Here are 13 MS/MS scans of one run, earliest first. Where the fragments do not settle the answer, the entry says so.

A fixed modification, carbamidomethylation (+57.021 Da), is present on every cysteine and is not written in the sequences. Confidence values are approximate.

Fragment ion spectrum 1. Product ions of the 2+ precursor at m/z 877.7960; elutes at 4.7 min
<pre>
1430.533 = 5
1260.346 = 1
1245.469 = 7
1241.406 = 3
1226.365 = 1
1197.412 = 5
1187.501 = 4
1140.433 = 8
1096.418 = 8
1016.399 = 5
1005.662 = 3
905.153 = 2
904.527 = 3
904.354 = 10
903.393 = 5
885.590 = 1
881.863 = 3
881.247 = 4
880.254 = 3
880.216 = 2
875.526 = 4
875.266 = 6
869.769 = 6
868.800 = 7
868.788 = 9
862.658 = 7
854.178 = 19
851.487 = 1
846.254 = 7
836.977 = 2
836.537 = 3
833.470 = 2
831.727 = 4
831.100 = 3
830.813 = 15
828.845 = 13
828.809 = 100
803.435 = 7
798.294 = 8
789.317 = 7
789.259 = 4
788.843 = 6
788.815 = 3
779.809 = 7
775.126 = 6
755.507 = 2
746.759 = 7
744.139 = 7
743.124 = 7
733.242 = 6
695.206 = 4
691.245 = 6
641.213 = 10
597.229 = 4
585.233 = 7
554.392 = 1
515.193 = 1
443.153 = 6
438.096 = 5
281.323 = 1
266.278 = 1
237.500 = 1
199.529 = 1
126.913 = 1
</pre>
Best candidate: DEENGEDRDT[+79.9663]AS[+79.9663]EK, probability 90%
Cleavages seen: 5 of 13
Interpreted peaks: {"443.153": "y3", "695.206": "y5", "691.245": "y11(2+)", "789.259": "b7", "1241.406": "b10", "597.229": "y5-H3PO4", "585.233": "y10-H3PO4(2+)", "746.759": "y12-H2O(2+)", "828.809": "p-H3PO4(2+)", "868.788": "p-H2O(2+)"}

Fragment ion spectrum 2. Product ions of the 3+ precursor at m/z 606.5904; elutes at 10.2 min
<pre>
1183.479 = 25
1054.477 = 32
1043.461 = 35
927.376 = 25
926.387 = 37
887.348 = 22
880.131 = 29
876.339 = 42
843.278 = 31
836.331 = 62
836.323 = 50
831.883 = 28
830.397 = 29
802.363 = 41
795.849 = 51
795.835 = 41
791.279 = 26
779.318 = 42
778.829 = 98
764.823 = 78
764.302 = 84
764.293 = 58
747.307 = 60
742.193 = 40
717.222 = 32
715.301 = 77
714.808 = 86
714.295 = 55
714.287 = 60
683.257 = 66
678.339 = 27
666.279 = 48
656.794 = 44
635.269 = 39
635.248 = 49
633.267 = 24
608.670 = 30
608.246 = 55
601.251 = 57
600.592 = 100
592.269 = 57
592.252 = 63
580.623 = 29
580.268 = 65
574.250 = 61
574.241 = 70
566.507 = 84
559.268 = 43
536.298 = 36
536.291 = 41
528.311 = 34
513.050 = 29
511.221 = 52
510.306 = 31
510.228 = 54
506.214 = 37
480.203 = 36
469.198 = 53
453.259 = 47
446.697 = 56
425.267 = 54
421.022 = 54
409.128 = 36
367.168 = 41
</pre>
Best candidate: RAPQTY[+79.9663]EKEEDEDK, probability 99%
Cleavages seen: 9 of 13
Interpreted peaks: {"506.214": "y4", "635.248": "y5", "764.293": "y6", "446.697": "y7(2+)", "511.221": "y8(2+)", "683.257": "y10(2+)", "453.259": "b4", "926.387": "b7", "1054.477": "b8", "592.269": "b9(2+)", "656.794": "b10(2+)", "714.295": "b11(2+)", "778.829": "b12(2+)", "836.331": "b13(2+)", "536.291": "b5-H2O", "779.318": "b6-H2O", "600.592": "p-H2O(3+)"}

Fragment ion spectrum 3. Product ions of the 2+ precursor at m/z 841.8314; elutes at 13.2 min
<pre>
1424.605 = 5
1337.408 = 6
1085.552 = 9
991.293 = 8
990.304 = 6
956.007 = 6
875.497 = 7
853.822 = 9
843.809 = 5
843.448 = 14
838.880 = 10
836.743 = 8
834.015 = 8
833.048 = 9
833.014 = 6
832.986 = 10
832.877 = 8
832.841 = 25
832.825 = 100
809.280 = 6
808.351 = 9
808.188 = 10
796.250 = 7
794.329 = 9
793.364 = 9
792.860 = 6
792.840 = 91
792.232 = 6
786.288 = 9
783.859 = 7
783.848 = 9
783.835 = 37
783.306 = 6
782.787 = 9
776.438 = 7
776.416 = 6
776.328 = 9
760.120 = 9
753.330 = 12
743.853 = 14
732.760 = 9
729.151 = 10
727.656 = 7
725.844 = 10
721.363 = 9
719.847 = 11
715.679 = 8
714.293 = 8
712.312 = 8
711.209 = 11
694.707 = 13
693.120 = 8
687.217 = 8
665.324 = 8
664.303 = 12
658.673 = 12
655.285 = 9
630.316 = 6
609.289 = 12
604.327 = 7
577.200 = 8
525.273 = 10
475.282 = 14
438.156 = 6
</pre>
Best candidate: EEASGS[+79.9663]S[+79.9663]VTAEEAKK, probability 35%; EEAS[+79.9663]GSS[+79.9663]VTAEEAKK, probability 35%; EEAS[+79.9663]GS[+79.9663]SVTAEEAKK, probability 15%
The fragments leave the site open.
Interpreted peaks under the best match: {"475.282": "y4", "604.327": "y5", "776.416": "y7", "875.497": "y8", "808.188": "b7", "1337.408": "b12", "809.280": "b8-H3PO4", "990.304": "b9-H2O", "792.840": "p-H3PO4(2+)", "832.825": "p-H2O(2+)"}

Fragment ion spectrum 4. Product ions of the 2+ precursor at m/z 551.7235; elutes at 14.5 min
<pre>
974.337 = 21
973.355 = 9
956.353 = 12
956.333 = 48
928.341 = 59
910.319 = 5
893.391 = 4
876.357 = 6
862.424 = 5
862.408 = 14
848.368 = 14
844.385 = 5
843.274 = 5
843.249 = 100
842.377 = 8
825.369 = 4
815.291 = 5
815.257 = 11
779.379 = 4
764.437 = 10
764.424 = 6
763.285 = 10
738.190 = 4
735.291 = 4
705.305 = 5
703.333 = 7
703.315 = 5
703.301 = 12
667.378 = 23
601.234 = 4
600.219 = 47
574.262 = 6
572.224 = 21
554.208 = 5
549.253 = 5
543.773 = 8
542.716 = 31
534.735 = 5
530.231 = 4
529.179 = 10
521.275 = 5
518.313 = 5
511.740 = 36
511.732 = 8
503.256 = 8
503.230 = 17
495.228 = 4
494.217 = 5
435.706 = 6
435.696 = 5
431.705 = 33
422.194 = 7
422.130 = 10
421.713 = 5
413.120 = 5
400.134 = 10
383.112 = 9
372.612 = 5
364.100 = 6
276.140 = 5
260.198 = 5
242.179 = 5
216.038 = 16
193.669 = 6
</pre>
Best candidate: Y[+79.9663]REAY[+79.9663]LK, probability 99%
Cleavages seen: 5 of 6
Interpreted peaks: {"260.198": "y2", "503.230": "y3", "574.262": "y4", "703.301": "y5", "400.134": "b2", "529.179": "b3", "600.219": "b4", "843.249": "b5", "422.130": "b5(2+)", "956.333": "b6", "842.377": "y6-NH3", "383.112": "b2-NH3", "413.120": "b5-H2O(2+)", "216.038": "a1", "572.224": "a4", "815.257": "a5", "928.341": "a6", "542.716": "p-H2O(2+)"}

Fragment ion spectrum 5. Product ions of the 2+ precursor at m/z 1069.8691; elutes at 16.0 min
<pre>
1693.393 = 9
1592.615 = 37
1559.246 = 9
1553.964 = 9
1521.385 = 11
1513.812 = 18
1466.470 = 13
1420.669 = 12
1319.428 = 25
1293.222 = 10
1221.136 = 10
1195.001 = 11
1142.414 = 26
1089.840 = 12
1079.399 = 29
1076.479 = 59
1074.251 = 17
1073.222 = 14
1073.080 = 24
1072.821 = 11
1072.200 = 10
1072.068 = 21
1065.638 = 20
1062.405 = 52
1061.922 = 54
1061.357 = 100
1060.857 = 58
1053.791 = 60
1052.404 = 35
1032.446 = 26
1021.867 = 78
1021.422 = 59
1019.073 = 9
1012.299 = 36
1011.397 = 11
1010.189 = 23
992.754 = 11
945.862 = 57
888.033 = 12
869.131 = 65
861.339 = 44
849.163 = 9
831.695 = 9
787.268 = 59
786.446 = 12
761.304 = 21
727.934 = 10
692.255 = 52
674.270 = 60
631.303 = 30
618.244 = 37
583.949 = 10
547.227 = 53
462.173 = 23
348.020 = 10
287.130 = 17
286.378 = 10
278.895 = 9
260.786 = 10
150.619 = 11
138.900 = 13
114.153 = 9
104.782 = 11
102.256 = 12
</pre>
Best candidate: WCNSGSQEEGY[+79.9663]SQY[+79.9663]QR, probability 85%; other, probability 15%
Cleavages seen: 4 of 15
Interpreted peaks: {"674.270": "y4", "761.304": "y5", "1061.357": "y7", "692.255": "b6", "787.268": "y12-H2O(2+)"}

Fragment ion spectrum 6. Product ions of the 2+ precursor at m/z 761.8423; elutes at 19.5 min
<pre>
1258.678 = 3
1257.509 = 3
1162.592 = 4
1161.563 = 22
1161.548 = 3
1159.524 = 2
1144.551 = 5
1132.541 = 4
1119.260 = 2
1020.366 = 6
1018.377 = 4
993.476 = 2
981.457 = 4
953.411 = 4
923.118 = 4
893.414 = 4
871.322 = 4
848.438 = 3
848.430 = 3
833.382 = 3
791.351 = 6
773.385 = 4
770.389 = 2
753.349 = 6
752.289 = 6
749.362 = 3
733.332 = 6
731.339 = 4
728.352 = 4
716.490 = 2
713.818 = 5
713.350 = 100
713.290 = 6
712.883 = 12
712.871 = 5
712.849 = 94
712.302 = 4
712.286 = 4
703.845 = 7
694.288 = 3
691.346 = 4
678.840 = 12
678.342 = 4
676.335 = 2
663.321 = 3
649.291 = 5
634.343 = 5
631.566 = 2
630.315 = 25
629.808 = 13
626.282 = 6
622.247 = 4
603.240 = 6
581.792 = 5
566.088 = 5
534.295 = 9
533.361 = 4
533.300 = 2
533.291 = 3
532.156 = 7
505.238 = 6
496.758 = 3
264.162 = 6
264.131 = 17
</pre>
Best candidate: S[+79.9663]PPPESVDTPTSTK, probability 99%
Cleavages seen: 7 of 13
Interpreted peaks: {"533.291": "y5", "634.343": "y6", "749.362": "y7", "848.438": "y8", "1161.563": "y11", "629.808": "y12(2+)", "678.342": "y13(2+)", "1144.551": "y11-NH3", "264.131": "b3-H3PO4", "676.335": "b7-H3PO4", "791.351": "b8-H3PO4", "871.322": "b8-H2O", "1257.509": "b12-H2O", "712.849": "p-H3PO4(2+)"}

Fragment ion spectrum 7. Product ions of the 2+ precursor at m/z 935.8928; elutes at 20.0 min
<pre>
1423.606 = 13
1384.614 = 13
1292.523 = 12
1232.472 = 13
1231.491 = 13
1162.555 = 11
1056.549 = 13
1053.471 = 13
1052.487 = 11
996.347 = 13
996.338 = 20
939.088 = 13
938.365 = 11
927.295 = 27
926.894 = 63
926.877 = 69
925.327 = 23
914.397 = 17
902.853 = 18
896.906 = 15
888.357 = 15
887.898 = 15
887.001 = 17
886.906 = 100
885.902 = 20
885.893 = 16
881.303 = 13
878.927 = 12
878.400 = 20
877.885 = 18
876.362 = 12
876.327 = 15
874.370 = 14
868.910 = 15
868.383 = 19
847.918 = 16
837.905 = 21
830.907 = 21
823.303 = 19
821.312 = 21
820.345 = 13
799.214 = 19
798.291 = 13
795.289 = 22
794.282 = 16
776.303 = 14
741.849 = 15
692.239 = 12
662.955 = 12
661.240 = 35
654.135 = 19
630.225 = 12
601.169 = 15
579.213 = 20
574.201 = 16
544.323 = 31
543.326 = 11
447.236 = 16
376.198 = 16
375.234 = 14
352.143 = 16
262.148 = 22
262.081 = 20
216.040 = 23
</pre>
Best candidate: RY[+79.9663]SSSGTPSSAS[+79.9663]PALSR, probability 30%; RY[+79.9663]SSSGTPSS[+79.9663]ASPALSR, probability 15%; RY[+79.9663]SSSGTPS[+79.9663]SASPALSR, probability 15%; RYS[+79.9663]SSGTPSSAS[+79.9663]PALSR, probability 5%; other, probability 35%
The fragments leave the site open.
Interpreted peaks under the best match: {"262.148": "y2", "375.234": "y3", "543.326": "y5", "868.383": "y8", "1052.487": "y10", "1384.614": "y14", "574.201": "b4", "661.240": "b5", "886.906": "p-H3PO4(2+)", "926.877": "p-H2O(2+)"}

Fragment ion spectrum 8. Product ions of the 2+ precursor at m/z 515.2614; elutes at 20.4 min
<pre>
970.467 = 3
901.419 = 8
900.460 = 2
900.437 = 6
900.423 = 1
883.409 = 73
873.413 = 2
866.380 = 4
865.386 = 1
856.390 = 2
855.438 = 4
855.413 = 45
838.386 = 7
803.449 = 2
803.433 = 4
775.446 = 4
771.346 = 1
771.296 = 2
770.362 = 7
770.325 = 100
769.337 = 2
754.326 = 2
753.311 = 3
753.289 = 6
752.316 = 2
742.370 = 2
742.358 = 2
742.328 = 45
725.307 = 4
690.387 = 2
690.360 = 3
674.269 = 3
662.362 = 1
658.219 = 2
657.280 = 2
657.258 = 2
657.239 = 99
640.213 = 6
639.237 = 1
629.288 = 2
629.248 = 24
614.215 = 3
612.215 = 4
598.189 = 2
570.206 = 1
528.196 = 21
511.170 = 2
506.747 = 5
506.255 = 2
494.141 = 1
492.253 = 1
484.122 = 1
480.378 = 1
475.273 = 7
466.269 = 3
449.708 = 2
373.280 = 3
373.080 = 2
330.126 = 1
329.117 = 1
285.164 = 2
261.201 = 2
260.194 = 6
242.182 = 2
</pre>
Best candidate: RQY[+79.9663]ELLK, probability 99%
Cleavages seen: 6 of 6
Interpreted peaks: {"260.194": "y2", "373.280": "y3", "873.413": "y6", "285.164": "b2", "528.196": "b3", "657.239": "b4", "770.325": "b5", "883.409": "b6", "855.413": "y6-H2O", "856.390": "y6-NH3", "511.170": "b3-NH3", "639.237": "b4-H2O", "640.213": "b4-NH3", "752.316": "b5-H2O", "753.289": "b5-NH3", "865.386": "b6-H2O", "866.380": "b6-NH3", "629.248": "a4", "742.328": "a5", "466.269": "p-H3PO4(2+)", "506.255": "p-H2O(2+)", "506.747": "p-NH3(2+)", "373.080": "int Y[+79.9663]E"}

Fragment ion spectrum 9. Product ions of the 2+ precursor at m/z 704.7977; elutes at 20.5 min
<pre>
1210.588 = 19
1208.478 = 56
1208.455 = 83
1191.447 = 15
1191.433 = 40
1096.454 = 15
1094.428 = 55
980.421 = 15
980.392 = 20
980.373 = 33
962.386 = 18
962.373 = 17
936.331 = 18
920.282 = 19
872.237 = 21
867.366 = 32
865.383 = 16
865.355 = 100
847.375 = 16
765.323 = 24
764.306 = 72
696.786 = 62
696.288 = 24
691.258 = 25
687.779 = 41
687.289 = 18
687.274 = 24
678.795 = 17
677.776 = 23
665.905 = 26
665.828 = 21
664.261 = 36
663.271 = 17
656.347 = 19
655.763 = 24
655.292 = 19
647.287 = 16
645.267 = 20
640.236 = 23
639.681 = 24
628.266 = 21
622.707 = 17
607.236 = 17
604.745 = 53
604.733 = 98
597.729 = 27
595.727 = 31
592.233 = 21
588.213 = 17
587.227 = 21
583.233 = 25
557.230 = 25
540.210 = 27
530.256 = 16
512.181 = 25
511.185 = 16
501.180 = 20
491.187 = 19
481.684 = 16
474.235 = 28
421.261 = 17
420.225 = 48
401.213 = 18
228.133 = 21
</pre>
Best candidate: SINNDTTY[+79.9663]CIK, probability 99%
Cleavages seen: 6 of 10
Interpreted peaks: {"420.225": "y3", "764.306": "y5", "865.355": "y6", "980.373": "y7", "1094.428": "y8", "1208.455": "y9", "604.733": "y9(2+)", "962.373": "y7-H2O", "481.684": "y7-H2O(2+)", "1191.433": "y9-NH3", "595.727": "y9-H2O(2+)", "628.266": "b6-NH3", "696.288": "p-NH3(2+)"}

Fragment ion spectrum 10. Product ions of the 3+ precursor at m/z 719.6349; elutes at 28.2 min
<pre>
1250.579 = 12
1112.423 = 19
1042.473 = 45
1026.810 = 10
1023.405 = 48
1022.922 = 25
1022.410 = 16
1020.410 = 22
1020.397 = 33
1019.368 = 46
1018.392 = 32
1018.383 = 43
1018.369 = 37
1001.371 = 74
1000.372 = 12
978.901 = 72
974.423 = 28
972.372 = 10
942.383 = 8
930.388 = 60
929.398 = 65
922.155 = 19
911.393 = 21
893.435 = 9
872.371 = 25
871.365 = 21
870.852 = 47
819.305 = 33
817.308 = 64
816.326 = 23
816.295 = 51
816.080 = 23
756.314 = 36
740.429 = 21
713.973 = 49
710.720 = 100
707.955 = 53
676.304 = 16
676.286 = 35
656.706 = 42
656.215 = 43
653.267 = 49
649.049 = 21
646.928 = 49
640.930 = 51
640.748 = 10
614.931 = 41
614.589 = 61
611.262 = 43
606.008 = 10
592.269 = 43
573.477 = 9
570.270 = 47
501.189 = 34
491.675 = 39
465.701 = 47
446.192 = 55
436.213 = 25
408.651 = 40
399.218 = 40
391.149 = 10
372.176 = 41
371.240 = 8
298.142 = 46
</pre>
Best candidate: LSDTTEY[+79.9663]QPILSSY[+79.9663]SHR, probability 98%
Cleavages seen: 9 of 16
Interpreted peaks: {"399.218": "y3", "816.295": "y6", "408.651": "y6(2+)", "929.398": "y7", "1042.473": "y8", "570.270": "y9(2+)", "870.852": "y13(2+)", "614.589": "y14(3+)", "978.901": "y15(2+)", "1022.410": "y16(2+)", "1018.383": "b8", "911.393": "y7-H2O", "1250.579": "y10-NH3", "298.142": "b3-H2O", "1000.372": "b8-H2O", "713.973": "p-NH3(3+)"}

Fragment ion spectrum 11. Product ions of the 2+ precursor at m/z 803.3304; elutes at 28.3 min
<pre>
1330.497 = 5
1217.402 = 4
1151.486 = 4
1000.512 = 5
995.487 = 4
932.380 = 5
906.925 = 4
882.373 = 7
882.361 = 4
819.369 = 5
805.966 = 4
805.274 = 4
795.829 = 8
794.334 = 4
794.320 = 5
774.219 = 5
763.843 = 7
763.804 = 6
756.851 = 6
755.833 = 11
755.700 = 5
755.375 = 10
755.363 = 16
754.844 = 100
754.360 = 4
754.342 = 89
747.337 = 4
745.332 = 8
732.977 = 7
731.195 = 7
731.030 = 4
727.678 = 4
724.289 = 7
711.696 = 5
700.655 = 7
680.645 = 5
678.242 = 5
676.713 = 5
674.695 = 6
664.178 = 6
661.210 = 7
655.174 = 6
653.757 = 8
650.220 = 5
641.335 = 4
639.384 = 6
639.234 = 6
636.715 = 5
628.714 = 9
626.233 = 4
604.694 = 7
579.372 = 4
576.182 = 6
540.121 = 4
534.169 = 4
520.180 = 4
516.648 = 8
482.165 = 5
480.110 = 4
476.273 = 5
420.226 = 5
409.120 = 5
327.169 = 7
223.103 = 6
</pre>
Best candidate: KES[+79.9663]GELY[+79.9663]YSIEK, probability 60%; KES[+79.9663]GELYY[+79.9663]SIEK, probability 35%
The fragments leave the site open.
Interpreted peaks under the best match: {"476.273": "y4", "882.361": "y6", "482.165": "b4", "724.289": "b6", "1217.402": "b9", "1330.497": "b10", "327.169": "b3-H3PO4", "754.342": "p-H3PO4(2+)", "794.320": "p-H2O(2+)", "520.180": "int LY[+79.9663]Y", "754.844": "p-H3PO4(2+) iso1"}

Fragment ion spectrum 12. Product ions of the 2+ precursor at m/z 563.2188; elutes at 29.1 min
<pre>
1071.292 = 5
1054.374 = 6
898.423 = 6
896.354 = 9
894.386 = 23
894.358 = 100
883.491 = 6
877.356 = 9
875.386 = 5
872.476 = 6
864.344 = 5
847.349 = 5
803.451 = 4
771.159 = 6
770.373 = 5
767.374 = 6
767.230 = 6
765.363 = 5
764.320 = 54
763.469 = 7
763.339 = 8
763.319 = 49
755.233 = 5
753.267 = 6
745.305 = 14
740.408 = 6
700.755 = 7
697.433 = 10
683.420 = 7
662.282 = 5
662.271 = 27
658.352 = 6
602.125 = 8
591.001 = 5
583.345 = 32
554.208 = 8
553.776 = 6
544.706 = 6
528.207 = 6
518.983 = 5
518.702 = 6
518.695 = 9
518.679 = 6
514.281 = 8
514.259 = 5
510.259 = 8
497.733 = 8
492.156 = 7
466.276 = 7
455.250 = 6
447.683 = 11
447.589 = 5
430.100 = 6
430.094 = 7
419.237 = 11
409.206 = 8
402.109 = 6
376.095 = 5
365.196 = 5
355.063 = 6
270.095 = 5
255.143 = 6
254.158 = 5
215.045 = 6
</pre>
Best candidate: ACMTY[+79.9663]FPR, probability 99%
Cleavages seen: 4 of 7
Interpreted peaks: {"419.237": "y3", "662.271": "y4", "763.319": "y5", "894.358": "y6", "447.683": "y6(2+)", "255.143": "y2-NH3", "745.305": "y5-H2O", "518.695": "y7-H2O(2+)", "554.208": "p-H2O(2+)", "492.156": "int TY[+79.9663]F"}

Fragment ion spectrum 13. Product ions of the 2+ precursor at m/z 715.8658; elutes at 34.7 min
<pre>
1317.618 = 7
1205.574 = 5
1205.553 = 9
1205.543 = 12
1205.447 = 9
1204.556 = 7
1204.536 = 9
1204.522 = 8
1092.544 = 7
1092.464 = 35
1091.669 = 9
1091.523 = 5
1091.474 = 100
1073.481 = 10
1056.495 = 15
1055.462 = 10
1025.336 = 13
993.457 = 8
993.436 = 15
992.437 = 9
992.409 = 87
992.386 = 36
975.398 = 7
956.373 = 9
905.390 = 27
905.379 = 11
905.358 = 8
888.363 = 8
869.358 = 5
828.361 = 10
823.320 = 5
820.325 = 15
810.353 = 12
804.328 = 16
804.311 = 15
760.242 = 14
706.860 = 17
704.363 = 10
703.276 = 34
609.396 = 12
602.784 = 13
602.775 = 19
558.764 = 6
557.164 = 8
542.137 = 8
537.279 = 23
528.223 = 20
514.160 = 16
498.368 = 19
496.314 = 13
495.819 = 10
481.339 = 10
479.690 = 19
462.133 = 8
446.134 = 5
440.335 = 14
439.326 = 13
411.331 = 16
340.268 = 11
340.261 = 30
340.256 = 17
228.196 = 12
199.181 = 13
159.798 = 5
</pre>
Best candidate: LLIVSTTPY[+79.9663]SEK, probability 99%
Cleavages seen: 7 of 11
Interpreted peaks: {"703.276": "y5", "804.311": "y6", "905.358": "y7", "992.386": "y8", "1091.474": "y9", "1204.556": "y10", "602.775": "y10(2+)", "1317.618": "y11", "340.261": "b3", "439.326": "b4", "609.396": "b6-H2O", "199.181": "a2", "411.331": "a4", "706.860": "p-H2O(2+)", "557.164": "int PY[+79.9663]SE", "1205.553": "y10 iso1"}

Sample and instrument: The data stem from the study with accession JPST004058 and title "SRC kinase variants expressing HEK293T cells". The sample material stems from Homo sapiens. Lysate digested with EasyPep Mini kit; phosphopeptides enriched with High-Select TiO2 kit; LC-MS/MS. Conditions of this sample: strain: HEK293T; material: cell lysate; extract: TiO2 phosphopeptide enrichment. Protease: trypsin.